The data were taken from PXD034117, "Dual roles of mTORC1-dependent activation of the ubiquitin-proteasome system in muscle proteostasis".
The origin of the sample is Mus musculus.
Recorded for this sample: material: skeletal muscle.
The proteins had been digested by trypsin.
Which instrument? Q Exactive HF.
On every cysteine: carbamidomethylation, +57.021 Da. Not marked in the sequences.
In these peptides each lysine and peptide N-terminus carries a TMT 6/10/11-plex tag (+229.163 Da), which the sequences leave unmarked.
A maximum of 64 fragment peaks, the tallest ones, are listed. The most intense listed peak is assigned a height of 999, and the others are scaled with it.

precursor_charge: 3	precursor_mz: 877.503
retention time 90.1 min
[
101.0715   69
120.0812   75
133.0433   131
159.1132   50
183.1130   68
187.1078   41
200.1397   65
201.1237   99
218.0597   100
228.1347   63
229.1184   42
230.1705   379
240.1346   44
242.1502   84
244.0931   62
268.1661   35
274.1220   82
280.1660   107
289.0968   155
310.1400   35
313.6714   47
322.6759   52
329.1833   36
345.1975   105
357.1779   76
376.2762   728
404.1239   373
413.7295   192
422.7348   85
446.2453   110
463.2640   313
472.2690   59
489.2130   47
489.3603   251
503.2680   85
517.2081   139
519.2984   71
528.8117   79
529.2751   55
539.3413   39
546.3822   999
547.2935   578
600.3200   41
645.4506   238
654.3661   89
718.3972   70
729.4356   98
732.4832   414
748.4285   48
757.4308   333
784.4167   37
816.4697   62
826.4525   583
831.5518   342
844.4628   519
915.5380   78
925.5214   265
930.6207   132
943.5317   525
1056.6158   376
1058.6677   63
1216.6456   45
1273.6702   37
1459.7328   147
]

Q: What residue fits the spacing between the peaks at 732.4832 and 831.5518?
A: Spacing 99.0686 -> valine (V), residue mass 99.0684.

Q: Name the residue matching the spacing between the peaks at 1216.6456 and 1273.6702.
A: A residue mass of 57.0215, that of glycine (G), matches the observed gap of 57.0246.

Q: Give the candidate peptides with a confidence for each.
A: DTTPLSVLCGADIQVVSVGIK
Confidence in the match: 0.99

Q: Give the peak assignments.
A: 101.07 [imm. Q], 133.04 [imm. C(cam)], 159.11 [internal SV-CO], 183.11 [internal LS-H2O], 187.11 [internal SV], 200.14 [internal QV-CO], 201.12 [internal LS], 218.06 [internal CG], 228.13 [internal QV], 229.12 [internal DI], 230.17 [whole tag], 242.15 [internal IQ], 244.09 [internal GAD], 274.12 [internal LC], 289.10 [internal CGA], 345.20 [b1], 357.18 [internal DIQ], 376.28 [y1], 404.12 [internal CGAD], 446.25 [b2], 489.36 [y2], 519.30 [a3], 546.38 [y3], 547.29 [b3], 645.45 [y4], 729.44 [a5], 732.48 [y5], 757.43 [b5], 816.47 [a6], 826.45 [b6-H2O], 831.55 [y6], 844.46 [b6], 915.54 [a7], 925.52 [b7-H2O], 930.62 [y7], 943.53 [b7], 1056.62 [b8], 1216.65 [b9], 1273.67 [b10], 1459.73 [b12]

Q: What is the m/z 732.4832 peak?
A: At m/z 732.4832: y5, corresponding to the last 5 residues (SVGIK), charge 1+.

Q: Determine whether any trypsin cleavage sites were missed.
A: None were missed.

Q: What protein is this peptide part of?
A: Collagen alpha-1(VI) chain (Col6a1, Q04857), residues 736 to 756.